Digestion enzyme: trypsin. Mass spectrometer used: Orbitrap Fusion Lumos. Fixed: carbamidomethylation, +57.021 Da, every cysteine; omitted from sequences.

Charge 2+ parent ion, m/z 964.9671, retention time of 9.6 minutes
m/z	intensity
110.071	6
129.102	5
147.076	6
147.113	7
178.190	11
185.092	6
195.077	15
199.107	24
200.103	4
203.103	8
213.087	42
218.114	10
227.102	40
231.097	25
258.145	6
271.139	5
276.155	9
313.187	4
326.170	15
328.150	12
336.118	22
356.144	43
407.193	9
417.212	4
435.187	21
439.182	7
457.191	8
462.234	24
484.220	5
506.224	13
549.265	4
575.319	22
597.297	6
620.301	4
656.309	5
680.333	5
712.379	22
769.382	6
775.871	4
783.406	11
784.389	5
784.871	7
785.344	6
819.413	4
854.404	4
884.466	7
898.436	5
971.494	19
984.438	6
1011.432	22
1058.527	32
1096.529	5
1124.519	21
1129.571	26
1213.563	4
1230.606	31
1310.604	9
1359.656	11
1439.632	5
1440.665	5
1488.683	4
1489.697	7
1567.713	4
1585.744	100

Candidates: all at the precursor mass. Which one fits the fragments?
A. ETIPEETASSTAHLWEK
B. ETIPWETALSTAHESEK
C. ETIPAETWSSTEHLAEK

Answer: A (ETIPEETASSTAHLWEK).

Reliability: high, 99%
Fragment assignments: 147.11 y1+ | 276.16 y2+ | 462.23 y3+ | 575.32 y4+ | 712.38 y5+ | 783.41 y6+ | 884.47 y7+ | 971.49 y8+ | 1058.53 y9+ | 1129.57 y10+ | 1230.61 y11+ | 1359.66 y12+ | 680.33 y12++ | 1488.68 y13+ | 1585.74 y14+ | 231.10 b2+ | 129.10 y1-H2O+ | 258.15 y2-H2O+ | 784.87 y14-NH3++ | 213.09 b2-H2O+ | 326.17 b3-H2O+ | 203.10 a2+ | 199.11 PE-CO internal | 227.10 PE internal | 356.14 PEE internal | 457.19 PEET internal | 110.07 H immonium